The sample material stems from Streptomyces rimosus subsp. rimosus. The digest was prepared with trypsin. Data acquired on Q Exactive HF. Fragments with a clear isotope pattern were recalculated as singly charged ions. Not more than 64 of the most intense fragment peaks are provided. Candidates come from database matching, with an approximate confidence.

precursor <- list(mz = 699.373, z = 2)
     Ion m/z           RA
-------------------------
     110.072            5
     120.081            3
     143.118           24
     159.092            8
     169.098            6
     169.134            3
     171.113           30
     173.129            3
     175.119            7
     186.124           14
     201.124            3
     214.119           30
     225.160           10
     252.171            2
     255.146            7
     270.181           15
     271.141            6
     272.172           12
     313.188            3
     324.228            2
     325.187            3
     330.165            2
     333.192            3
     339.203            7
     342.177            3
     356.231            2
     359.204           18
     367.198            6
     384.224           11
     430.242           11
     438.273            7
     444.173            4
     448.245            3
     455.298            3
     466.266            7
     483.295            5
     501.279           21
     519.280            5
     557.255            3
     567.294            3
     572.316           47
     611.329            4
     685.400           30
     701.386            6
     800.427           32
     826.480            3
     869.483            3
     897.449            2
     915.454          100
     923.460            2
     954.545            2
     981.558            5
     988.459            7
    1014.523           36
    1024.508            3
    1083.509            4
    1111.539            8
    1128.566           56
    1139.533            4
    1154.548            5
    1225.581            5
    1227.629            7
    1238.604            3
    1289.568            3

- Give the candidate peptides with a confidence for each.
  GLVNVDDIAAASPR (high, 99%)

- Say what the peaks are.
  {"a2": 143.118, "b2": 171.113, "y1": 175.119, "int(VN-28)": 186.124, "int(VN)": 214.119, "b3-18": 252.171, "y2-17": 255.146, "b3": 270.181, "y2": 272.172, "int(VNV)": 313.188, "y3-17": 342.177, "a4": 356.231, "y3": 359.204, "b4-17": 367.198, "b4": 384.224, "y4": 430.242, "int(NVDD)": 444.173, "a5": 455.298, "b5-17": 466.266, "b5": 483.295, "y5": 501.279, "y6": 572.316, "y7": 685.400, "y8": 800.427, "y9-18": 897.449, "y9": 915.454, "y10": 1014.523, "y11-17": 1111.539, "y11": 1128.566, "y12": 1227.629}

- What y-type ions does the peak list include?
  y1, y2, y3, y4, y5, y6, y7, y8, y9, y10, y11 and y12.

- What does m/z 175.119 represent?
  The m/z 175.119 peak is y1, meaning the last residue (R), charge 1+.

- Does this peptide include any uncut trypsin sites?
  Zero.